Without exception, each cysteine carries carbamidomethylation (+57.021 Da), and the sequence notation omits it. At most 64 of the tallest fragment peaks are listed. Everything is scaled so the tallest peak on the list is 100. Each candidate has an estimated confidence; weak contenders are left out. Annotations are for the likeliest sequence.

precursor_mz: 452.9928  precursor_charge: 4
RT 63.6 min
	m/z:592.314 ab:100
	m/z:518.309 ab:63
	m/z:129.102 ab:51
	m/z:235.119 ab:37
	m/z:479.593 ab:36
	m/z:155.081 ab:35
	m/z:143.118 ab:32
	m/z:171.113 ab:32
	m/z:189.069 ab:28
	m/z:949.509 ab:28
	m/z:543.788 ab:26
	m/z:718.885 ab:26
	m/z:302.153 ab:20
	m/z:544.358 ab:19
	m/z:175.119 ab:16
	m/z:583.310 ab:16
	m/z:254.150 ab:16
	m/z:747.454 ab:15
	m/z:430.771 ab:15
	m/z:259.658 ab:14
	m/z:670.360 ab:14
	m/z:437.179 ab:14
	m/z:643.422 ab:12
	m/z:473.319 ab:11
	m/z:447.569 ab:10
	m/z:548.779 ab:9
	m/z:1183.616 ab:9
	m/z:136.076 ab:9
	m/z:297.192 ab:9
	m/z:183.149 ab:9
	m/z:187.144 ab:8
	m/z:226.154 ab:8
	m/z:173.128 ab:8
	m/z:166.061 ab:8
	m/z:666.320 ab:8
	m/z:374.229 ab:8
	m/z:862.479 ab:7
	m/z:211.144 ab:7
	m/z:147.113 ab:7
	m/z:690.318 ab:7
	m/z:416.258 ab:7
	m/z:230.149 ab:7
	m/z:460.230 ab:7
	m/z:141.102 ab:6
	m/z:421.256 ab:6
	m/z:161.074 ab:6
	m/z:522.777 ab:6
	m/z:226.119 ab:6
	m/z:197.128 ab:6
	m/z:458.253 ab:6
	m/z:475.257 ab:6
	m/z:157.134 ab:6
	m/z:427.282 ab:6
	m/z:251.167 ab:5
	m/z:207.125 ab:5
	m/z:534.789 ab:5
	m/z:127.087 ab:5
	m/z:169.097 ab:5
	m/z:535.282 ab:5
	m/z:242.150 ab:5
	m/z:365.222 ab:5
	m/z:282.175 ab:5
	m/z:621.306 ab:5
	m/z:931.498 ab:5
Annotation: 592.314 is y10 2+, 518.309 is y4, 235.119 is internal PH, 479.593 is y13 3+, 155.081 is internal PG, 143.118 is internal GL-CO, 171.113 is internal GL, 189.069 is b2, 949.509 is y8, 543.788 is y9 2+, 718.885 is y13 2+, 302.153 is b3, 175.119 is y1, 583.310 is y10-H2O 2+, 254.150 is internal PGV, 747.454 is y6, 259.658 is y4 2+, 670.360 is y12 2+, 437.179 is internal PHSD, 1183.616 is y10, 226.154 is internal KP, 666.320 is internal PHSDTK, 374.229 is y6 2+, 862.479 is y7, 230.149 is internal TK, 141.102 is internal AP-CO, 421.256 is y3, 161.074 is a2, 226.119 is internal APG, 197.128 is internal VP, 475.257 is y8 2+, 207.125 is internal PH-CO, 127.087 is internal PG-CO, 169.097 is internal AP, 242.150 is internal GLA, 365.222 is y6-H2O 2+, 931.498 is y8-H2O
Top candidate: MGLAPGVPHSDTKPFVR
Certainty: 99%
Modified residues: none
Bonds covered: 12 of 16
Neutral mass: 1807.942 Da
Cleavage: one end was not made by the enzyme
Residues whose order the peaks leave open: M1-G2, G6-V7, T12-K13, F15-V16

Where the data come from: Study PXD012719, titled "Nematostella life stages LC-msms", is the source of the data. This sample is of Nematostella vectensis origin. Peptides were produced with trypsin as the protease. How were the spectra acquired? On Q Exactive, using HCD.